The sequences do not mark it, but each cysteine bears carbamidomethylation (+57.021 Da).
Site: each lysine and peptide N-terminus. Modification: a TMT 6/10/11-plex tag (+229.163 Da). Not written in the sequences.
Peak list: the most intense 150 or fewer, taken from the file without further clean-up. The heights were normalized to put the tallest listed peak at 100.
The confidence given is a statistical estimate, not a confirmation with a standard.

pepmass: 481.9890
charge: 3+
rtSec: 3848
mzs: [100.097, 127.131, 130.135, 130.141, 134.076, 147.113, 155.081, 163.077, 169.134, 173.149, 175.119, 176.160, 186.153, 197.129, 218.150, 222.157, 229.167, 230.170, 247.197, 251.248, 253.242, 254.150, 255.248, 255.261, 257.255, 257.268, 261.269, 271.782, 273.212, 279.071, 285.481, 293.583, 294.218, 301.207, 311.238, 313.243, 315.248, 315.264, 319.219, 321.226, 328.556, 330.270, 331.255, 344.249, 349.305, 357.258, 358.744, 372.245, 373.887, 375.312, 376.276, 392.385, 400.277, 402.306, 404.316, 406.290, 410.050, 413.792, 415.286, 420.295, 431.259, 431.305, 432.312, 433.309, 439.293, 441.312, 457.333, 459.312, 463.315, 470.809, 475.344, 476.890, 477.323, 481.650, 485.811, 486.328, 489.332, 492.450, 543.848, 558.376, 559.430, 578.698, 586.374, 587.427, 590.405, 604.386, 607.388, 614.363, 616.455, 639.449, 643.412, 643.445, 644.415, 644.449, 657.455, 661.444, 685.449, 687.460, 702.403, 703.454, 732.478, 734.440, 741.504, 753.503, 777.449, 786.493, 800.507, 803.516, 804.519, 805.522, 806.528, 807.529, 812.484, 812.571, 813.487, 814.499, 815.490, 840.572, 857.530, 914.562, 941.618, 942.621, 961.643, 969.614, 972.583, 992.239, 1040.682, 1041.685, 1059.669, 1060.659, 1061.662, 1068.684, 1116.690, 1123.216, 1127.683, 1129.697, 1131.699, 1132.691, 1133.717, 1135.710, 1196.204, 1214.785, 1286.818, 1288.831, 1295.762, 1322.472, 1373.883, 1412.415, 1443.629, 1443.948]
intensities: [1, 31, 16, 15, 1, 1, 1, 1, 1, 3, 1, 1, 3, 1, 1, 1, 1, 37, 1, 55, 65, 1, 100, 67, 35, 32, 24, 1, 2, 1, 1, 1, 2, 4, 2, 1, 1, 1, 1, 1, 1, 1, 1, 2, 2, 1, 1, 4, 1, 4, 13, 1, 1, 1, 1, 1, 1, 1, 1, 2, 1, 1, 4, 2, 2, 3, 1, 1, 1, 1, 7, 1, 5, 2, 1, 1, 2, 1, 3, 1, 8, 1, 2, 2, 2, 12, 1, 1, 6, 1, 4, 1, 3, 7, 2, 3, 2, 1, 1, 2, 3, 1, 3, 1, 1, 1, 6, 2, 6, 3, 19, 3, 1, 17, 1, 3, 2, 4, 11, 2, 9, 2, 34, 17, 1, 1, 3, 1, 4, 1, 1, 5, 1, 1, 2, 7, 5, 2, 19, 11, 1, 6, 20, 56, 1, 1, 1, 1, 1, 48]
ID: KGPVEVK, probability 0.90
PTMs: only the fixed ones
Elemental formula: C58[13C]12H121N12[15N]3O16
Calculated monoisotopic mass: 1442.9429 Da
Explained intensity: 29%
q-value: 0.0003
Measured neutral mass: 1442.945 Da
Order not fixed by the main ion series: none
Peak assignments:
127.131: tag reporter
130.135: tag reporter
130.141: tag reporter
230.170: cleaved tag
294.218: b1^2+
376.276: y1
457.333: y2-18
475.344: y2
559.430: a1
586.374: y3-18
587.427: b1
604.386: y3
616.455: a2
644.449: b2
685.449: y4-18
703.454: y4
741.504: b3
800.507: y5
812.571: a4
840.572: b4
857.530: y6
941.618: a5
942.621: a5 13C
969.614: b5
1040.682: a6
1041.685: a6 13C
1068.684: b6
1443.948: precursor

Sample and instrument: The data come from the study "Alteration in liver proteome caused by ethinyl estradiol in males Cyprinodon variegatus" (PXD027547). organism=Cyprinodon variegatus. Sample details: run type: fraction series; material: liver; sex: male; TMT mix: 5 ethinyl estradiol 100 ng/L pools and 5 solvent control (DMSO) pools; time: 7 days exposure. enzyme=trypsin. Instrument of acquisition: LTQ Orbitrap Elite.